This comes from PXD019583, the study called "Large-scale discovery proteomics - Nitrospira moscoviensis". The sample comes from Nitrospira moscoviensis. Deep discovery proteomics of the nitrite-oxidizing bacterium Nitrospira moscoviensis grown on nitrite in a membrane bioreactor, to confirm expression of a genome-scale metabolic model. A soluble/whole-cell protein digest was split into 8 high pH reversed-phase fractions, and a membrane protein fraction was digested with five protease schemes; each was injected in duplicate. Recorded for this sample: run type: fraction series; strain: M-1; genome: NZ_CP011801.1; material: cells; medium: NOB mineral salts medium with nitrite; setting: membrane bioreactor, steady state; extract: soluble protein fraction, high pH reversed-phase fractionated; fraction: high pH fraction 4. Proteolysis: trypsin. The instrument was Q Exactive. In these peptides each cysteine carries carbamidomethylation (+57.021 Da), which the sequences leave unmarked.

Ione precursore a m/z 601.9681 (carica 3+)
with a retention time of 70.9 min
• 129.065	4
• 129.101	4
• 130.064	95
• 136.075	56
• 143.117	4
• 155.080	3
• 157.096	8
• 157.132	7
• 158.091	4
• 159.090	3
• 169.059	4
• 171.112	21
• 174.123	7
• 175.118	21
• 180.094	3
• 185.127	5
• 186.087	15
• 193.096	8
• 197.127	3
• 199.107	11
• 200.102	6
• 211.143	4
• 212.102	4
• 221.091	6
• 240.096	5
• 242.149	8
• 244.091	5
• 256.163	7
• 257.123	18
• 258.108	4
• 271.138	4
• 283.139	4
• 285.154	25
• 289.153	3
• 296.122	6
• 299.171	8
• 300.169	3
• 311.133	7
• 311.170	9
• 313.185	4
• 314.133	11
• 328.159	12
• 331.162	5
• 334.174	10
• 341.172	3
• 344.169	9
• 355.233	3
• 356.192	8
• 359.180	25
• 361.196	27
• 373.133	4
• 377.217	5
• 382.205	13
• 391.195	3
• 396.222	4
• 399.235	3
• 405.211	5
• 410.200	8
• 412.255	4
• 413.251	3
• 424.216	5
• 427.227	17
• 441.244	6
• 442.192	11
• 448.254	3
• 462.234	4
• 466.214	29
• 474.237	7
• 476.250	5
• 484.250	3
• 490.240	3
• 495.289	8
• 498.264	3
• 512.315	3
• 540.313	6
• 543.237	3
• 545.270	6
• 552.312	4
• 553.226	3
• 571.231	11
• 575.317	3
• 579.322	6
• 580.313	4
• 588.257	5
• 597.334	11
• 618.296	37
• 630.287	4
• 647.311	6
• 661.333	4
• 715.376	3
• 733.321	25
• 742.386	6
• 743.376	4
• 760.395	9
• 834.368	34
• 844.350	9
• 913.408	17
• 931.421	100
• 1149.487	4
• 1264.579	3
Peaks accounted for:
175.118 → y1 +R
361.196 → y2 +W
490.240 → y3 +E
618.296 → y4 +Q
733.321 → y5 +D
834.368 → y6 +T
931.421 → y7 +P
466.214 → y7(2+)
1264.579 → y10 +GYI
157.096 → b2 +VG
285.154 → b3 +Q
356.192 → b4 +A
427.227 → b5 +A
540.313 → b6 +I
597.334 → b7 +G
760.395 → b8 +Y
158.091 → y1-17
344.169 → y2-17
913.408 → y7-18
410.200 → b5-17
579.322 → b7-18
742.386 → b8-18
129.101 → a2
399.235 → a5
512.315 → a6
143.117 → internal IG-28
157.132 → internal AI-28
171.112 → internal IG
185.127 → internal AI
186.087 → internal GQ
193.096 → internal GY-28
199.107 → internal PT
200.102 → internal QA
211.143 → internal IP
221.091 → internal GY
240.096 → internal QE-18
242.149 → internal AIG
244.091 → internal DQ
256.163 → internal AAI
257.123 → internal GQA
258.108 → internal QE
271.138 → internal QAA
296.122 → internal PTD-18
313.185 → internal AAIG
314.133 → internal PTD
328.159 → internal GQAA
334.174 → internal IGY
373.133 → internal DQE
405.211 → internal AIGY
442.192 → internal PTDQ
571.231 → internal PTDQE
136.075 → immonium Y
159.090 → immonium W
Rank 1: VGQAAIGYIPTDQEWR (confident, 99%)
Modifications: none
Calculated monoisotopic mass: 1802.8951 Da
Precursor mass error: -7.0 ppm
Backbone bonds with an ion: 14 of 15
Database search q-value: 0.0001
Order taken from the database: V1-G2